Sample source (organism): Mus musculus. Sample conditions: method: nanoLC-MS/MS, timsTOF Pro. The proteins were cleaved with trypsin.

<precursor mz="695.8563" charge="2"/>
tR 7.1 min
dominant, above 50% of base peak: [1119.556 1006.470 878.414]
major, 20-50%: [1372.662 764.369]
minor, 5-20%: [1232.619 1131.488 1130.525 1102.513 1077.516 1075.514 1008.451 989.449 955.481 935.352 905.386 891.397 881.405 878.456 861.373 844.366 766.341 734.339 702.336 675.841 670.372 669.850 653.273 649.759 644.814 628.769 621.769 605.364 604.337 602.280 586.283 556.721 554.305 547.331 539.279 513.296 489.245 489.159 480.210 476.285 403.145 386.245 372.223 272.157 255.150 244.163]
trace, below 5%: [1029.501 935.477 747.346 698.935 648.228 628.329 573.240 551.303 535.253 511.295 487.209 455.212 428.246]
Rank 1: (+57.02)-TLIQNC(+57.02)GASTIR
Reliability: 0.80
Could also be: none
Ions assigned: a2 = 244.163 | b2 = 272.157 | y3-NH3 = 372.223 | y4 = 476.285 | b4 = 513.296 | y6 = 604.337 | y7-NH3 = 747.346 | y7 = 764.369 | y8-NH3 = 861.373 | y8 = 878.414 | y9-NH3 = 989.449 | y9 = 1006.470 | y10-NH3 = 1102.513 | y10 = 1119.556 | y11 = 1232.619